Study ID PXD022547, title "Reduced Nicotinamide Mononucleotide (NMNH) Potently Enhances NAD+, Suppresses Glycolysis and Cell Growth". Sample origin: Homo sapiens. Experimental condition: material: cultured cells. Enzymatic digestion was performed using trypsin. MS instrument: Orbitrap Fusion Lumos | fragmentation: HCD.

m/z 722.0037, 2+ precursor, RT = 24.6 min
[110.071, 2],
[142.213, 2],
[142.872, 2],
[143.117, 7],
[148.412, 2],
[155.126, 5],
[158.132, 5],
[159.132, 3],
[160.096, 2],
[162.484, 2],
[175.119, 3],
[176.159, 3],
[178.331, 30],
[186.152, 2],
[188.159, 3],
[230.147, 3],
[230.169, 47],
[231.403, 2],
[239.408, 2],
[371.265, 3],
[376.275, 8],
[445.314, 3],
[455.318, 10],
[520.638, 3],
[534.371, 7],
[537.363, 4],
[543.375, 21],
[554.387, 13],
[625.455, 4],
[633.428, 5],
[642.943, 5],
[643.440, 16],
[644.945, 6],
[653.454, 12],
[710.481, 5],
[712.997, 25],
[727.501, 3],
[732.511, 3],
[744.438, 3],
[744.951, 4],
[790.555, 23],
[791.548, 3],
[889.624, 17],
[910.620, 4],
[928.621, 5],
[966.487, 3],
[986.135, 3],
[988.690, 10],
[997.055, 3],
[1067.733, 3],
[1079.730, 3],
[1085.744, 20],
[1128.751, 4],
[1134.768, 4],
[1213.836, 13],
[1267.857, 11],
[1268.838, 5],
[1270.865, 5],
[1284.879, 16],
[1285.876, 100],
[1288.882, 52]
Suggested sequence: [TMT6plex]-KPVVGK[TMT6plex]K[TMT6plex] (confidence 45%) or K[TMT6plex]PVVGK[TMT6plex]K[TMT6plex] (confidence 40%) or anything else (confidence 15%)
Protein's organism: Homo sapiens
Measured neutral mass: 1441.993 Da
Ions assigned, assuming the first: 230.17 is intact tag, 713.00 is precursor-H2O^2, 790.56 is y3, 543.38 is y6^2, 1085.74 is y6, 889.62 is y4, 554.39 is b3, 653.45 is b4, 455.32 is b2, 988.69 is y5, 376.28 is y1, 534.37 is b6^2, 710.48 is b5, 625.46 is a4, 537.36 is b3-NH3, 445.31 is y4^2, 1067.73 is b6